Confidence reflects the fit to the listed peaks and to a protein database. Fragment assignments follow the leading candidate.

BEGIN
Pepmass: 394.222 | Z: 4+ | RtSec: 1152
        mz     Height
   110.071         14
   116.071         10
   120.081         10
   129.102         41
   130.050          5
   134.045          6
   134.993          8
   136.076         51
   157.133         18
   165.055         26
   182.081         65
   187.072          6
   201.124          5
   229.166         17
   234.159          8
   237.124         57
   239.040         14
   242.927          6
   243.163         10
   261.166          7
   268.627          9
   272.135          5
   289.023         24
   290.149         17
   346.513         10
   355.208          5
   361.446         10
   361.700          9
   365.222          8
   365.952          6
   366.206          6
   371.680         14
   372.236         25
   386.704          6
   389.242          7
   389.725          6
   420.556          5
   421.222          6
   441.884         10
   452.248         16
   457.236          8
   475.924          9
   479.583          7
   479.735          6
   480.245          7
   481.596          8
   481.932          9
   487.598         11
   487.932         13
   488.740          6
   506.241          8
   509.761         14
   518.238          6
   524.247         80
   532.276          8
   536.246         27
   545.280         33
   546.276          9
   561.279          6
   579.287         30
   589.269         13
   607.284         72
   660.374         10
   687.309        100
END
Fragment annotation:
- b4-H2O^2, 234.159
- b4^2, 243.163
- b3-NH3, 355.208
- b3, 372.236
- y8^2, 452.248
- b13^3, 481.596
- b13^3 M+1, 481.932
- y9^2, 509.761
- y4, 532.276
- y10^2, 545.280
- y5, 660.374
Likeliest peptide: RSKIADGSVKREDI 0.90
Elemental formula: C65H116N22O23
Monoisotopic mass: 1572.8584 Da
Intensity explained: 13%
Measured neutral mass: 1572.859 Da
Residues the ladder does not order: R1-K3, G7-V9, R11-D13

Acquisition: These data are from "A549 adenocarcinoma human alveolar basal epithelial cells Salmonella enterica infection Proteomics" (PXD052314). Organisms in this study: Escherichia coli and Homo sapiens. Experimental condition: strain: A549; material: cells. Which protease was used? None; the peptides were measured undigested. The mass spectrometer used was Orbitrap Exploris 480, with HCD as the fragmentation method.